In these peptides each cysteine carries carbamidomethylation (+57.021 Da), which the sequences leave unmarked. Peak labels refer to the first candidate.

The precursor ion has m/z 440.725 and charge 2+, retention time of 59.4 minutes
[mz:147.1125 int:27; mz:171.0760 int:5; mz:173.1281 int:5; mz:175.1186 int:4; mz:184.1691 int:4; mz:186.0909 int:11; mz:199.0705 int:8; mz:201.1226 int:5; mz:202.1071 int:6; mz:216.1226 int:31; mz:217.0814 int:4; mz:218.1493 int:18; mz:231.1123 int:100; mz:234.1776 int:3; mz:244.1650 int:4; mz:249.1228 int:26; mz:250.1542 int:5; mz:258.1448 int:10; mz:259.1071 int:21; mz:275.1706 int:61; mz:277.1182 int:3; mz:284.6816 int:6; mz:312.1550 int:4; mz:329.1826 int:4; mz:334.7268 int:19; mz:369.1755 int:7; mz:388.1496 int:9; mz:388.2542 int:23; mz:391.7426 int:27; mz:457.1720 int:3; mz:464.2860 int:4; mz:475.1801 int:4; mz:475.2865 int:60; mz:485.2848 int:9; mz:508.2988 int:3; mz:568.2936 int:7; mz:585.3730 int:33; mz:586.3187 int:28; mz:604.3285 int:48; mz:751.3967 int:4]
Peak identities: 147.1125 y1 +K | 218.1493 y2 +A | 275.1706 y3 +G | 388.2542 y4 +L | 475.2865 y5 +S | 604.3285 y6 +E | 751.3967 y7 +F | 277.1182 b2 +EF | 201.1226 y2-NH3 | 258.1448 y3-NH3 | 586.3187 y6-H2O | 259.1071 b2-H2O | 388.1496 b3-H2O | 475.1801 b4-H2O | 249.1228 a2 | 199.0705 internal-ES-H2O | 217.0814 internal-ES | 329.1826 internal-SLGA
Possible identities:
1. EFESLGAK: 0.99
Formula: C39H61N9O14; Intensity explained: 55%; Bond coverage: 7 of 7; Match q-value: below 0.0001; Taxon: Bdellovibrio bacteriovorus; Observed mass: 879.435 Da; Residues whose order the peaks leave open: none

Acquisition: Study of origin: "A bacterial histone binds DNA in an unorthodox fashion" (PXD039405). For digestion, trypsin was used. Fragmentation mode: HCD.